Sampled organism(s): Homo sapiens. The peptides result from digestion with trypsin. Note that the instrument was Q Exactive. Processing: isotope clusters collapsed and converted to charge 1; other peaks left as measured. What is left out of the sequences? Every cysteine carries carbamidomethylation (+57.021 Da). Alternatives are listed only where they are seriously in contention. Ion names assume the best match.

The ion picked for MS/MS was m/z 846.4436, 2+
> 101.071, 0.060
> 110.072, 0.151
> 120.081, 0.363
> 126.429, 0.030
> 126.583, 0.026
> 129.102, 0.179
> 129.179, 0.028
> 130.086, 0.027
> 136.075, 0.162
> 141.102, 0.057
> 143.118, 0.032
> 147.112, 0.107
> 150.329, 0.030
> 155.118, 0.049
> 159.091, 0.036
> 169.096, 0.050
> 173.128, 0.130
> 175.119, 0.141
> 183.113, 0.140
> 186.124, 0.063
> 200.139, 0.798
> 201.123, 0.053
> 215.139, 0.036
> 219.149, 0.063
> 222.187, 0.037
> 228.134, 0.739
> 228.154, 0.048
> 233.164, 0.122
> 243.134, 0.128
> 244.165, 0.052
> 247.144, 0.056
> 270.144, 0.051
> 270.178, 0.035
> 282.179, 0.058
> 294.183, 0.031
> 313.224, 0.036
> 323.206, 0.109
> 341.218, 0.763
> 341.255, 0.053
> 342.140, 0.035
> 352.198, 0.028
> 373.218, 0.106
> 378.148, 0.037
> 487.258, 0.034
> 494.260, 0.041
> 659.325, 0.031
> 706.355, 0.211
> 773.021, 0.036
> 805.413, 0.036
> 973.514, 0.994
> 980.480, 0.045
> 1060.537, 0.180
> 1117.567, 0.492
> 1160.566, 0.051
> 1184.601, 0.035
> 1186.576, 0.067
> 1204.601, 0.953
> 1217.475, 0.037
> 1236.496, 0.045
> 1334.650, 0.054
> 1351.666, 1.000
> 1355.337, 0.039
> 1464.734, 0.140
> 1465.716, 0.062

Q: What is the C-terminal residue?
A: It is arginine (R).

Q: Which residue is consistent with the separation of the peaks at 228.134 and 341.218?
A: That is a gap of 113.084, so it matches leucine or isoleucine (L/I) (residue mass 113.084).

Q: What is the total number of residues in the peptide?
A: Number of residues: 16.

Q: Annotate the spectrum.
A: y1 +R (175.12); y3 +PT (373.22); y6 +TMT (706.36); y9 +PAV (973.51); y9^2 (487.26); y10 +S (1060.54); y11 +G (1117.57); y12 +S (1204.60); y13 +F (1351.67); b2 +NL (228.13); b3 +L (341.22); y12-18 (1186.58); y13-17 (1334.65); b3-18 (323.21); a2 (200.14); a3 (313.22); int PA-28 (141.10); int PA (169.10); int VT-28 (173.13); int VT-18 (183.11); int VT (201.12); imm(F) (120.08)

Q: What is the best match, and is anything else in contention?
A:
1) NLLFSGSPAVTMTPTR (99%)

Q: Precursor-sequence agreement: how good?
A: The expected m/z is 846.4429, making the error +0.8 ppm.

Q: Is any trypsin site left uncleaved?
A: Missed cleavages: none.